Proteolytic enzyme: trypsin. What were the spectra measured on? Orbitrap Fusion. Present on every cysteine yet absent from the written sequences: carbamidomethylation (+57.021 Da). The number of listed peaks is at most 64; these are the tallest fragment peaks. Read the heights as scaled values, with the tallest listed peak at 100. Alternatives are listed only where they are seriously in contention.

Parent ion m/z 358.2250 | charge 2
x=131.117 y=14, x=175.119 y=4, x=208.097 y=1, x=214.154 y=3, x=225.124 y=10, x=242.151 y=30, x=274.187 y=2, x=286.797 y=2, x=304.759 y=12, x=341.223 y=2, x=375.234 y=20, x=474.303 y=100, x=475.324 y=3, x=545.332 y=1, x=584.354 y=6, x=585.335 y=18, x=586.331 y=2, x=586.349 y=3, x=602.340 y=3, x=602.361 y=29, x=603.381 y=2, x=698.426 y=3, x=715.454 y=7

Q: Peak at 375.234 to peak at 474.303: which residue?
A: Peak-to-peak difference 99.069; matches valine (V), residue mass 99.068.

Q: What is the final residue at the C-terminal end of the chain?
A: L/I, that is, leucine or isoleucine.

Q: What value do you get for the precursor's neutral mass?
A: 714.435 Da, calculated as (m/z − 1.00728) × 2.

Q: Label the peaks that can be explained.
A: 375.234 -> y3; 474.303 -> y4; 545.332 -> y5; 602.361 -> y6; 242.151 -> b3; 341.223 -> b4; 584.354 -> b6; 585.335 -> y6-NH3; 214.154 -> a3

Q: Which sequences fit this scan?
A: LGAVSRL (strong, 90%); LGLGSLR (very weak, 10%)
Another sequence also explains some of the peaks.